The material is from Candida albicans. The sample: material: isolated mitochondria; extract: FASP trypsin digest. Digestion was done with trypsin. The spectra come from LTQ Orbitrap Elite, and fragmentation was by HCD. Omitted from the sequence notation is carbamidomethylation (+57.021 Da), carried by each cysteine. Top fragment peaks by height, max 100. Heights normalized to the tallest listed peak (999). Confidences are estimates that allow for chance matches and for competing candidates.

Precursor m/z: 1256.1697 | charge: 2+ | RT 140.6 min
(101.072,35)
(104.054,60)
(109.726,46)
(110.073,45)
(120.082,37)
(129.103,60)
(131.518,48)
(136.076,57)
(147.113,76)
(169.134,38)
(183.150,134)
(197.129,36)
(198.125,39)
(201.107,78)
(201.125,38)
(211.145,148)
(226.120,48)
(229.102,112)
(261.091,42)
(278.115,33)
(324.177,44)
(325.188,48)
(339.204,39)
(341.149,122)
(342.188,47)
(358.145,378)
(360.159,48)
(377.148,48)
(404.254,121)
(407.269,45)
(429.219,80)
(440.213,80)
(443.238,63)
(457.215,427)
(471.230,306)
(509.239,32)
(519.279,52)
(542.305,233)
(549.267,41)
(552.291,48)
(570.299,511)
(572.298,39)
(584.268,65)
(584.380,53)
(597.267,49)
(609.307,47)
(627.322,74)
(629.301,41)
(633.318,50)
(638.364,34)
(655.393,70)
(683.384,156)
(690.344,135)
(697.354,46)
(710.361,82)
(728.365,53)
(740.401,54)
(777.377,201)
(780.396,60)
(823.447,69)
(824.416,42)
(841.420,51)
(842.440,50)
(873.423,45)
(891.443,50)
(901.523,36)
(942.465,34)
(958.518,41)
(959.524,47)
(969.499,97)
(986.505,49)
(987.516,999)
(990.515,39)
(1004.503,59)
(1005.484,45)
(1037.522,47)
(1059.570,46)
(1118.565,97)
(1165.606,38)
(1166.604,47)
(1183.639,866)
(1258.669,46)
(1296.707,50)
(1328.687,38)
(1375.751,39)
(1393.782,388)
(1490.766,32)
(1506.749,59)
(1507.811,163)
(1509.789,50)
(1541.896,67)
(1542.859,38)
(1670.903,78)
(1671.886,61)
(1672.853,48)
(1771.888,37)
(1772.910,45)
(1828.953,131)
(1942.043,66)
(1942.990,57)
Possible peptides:
1. LPMEVIGTYNPIPVPLSGNDSGLK, probability 99%
PTMs: none
Elemental formula: C113H183N27O35S
Precursor mass error: +6.3 ppm
Intensity explained: 75%
Cleavages seen: 18 of 23
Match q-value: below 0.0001
Protein match: Mitochondrial 37S ribosomal protein MRPS16 (CAALFM_C701020CA, A0A1D8PQR2)
Location: 78-101
Order not fixed by the main ion series: L1-P2, P13-V14, P15-L16, S21-L23
Ions assigned: 104.054 (imm(M)) | 129.103 (y1-H2O) | 136.076 (imm(Y)) | 147.113 (y1) | 169.134 (int. PV-CO) | 183.150 (a2) | 197.129 (int. PV) | 201.107 (int. PM-CO) | 201.125 (int. LS) | 211.145 (b2) | 229.102 (int. PM) | 261.091 (int. ME) | 278.115 (int. YN) | 324.177 (b3-H2O) | 325.188 (int. NPI) | 342.188 (b3) | 358.145 (int. PME) | 360.159 (int. MEV) | 404.254 (y4) | 407.269 (int. PIPV) | 457.215 (int. PMEV) | 471.230 (b4) | 519.279 (y5) | 542.305 (a5) | 552.291 (b5-H2O) | 570.299 (b5) | 584.268 (int. PLSGND) | 627.322 (int. PMEVIG) | 633.318 (y6) | 683.384 (b6) | 690.344 (y7) | 740.401 (b7) | 777.377 (y8) | 823.447 (b8-H2O) | 873.423 (y9-NH3) | 969.499 (y10-H2O) | 986.505 (b9-H2O) | 987.516 (y10) | 1004.503 (b9) | 1118.565 (b10) | 1165.606 (y12-H2O) | 1166.604 (y12-NH3) | 1183.639 (y12) | 1296.707 (y13) | 1328.687 (b12) | 1375.751 (y14-H2O) | 1393.782 (y14) | 1490.766 (y15-NH3) | 1507.811 (y15) | 1670.903 (y16) | 1828.953 (y18) | 1942.043 (y19)